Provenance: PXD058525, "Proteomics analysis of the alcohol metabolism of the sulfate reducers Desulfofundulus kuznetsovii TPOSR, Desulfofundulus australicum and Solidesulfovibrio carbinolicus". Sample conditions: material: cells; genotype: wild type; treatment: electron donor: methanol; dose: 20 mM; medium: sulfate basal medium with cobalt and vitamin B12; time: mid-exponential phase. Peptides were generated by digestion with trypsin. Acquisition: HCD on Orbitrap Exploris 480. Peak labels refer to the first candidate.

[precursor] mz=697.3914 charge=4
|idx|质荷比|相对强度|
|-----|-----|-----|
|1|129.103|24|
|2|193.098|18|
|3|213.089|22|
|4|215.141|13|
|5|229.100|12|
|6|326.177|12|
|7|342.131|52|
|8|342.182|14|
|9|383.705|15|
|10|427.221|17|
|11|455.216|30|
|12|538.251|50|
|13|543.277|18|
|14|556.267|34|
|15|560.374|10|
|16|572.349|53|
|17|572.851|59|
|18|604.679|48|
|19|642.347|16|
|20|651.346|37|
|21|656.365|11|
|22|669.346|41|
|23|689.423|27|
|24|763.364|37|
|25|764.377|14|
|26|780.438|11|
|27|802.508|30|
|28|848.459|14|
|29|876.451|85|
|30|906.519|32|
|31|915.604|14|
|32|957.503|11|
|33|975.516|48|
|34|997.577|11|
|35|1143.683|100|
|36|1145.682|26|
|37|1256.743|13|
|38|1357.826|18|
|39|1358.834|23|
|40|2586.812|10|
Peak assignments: y5 = 560.374, y6 = 689.423, y7 = 802.508, y8 = 915.604, y10 = 1143.683, y10(2+) = 572.349, y12 = 1357.826, y16(2+) = 906.519, y16(3+) = 604.679, b7 = 763.364, b8 = 876.451, b9 = 975.516, y1-H2O = 129.103, b9-H2O = 957.503, a2 = 193.098, a8 = 848.459, internal PD = 213.089, internal IT = 215.141, internal PM = 229.100, internal PDE = 342.131, internal PDEI = 455.216, internal PDEIT = 556.267, internal PDEITI = 669.346, y10(2+) iso1 = 572.851, y12 iso1 = 1358.834
Potential peptides:
- GYIDKGELVPDEITIPMILETLKAK	90%
Monoisotopic mass: 2785.5187 Da; Precursor error: +6.4 ppm; Bonds covered: 9 of 24; Neutral mass: 2785.536 Da; Order not fixed by the main ion series: G1-E7, P10-I13, T14-I15, P16-M17, T21-K25